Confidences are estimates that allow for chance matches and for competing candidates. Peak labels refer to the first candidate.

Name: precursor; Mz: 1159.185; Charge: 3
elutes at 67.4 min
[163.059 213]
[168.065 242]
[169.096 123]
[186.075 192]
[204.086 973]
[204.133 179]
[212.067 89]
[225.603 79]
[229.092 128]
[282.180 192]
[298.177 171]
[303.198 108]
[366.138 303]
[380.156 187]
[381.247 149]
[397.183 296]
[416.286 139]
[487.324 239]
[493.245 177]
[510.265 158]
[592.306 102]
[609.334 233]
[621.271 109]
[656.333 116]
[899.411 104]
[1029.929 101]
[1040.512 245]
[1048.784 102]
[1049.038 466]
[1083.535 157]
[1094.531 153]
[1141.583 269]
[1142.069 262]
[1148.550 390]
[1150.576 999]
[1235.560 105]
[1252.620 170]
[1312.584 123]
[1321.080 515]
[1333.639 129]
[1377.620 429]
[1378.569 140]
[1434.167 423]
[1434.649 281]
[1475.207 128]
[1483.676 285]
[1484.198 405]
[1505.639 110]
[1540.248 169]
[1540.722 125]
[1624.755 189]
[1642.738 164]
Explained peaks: 204.133 [y2 +GK] | 303.198 [y3 +V] | 416.286 [y4 +L] | 487.324 [y5 +A] | 298.177 [b3-H2O] | 168.065 [HexNAc-2H2O oxonium] | 186.075 [HexNAc-H2O oxonium] | 204.086 [HexNAc oxonium] | 366.138 [HexHexNAc oxonium] | 1049.038 [Y0++] | 1150.576 [Y1++]
Best candidate: TTLVDNNTWNNSHIALVGK with an N-glycan of composition HexNAc2Hex6 (+1378.476 Da); the site is not settled
Probability correct: 90%
Measured neutral mass: 3474.533 Da

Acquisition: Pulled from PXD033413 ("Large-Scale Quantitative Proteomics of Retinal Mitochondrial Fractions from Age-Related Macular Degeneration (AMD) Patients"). The sample material stems from Homo sapiens. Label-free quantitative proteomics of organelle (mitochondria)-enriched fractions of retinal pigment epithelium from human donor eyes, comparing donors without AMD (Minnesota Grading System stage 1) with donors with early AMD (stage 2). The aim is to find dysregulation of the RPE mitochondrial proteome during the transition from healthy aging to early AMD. Conditions of this sample: material: retinal pigment epithelium, organelle-enriched fraction; clinical group: early AMD (Minnesota Grading System stage 2). Protease used: trypsin. Instrument used: Orbitrap Fusion Lumos.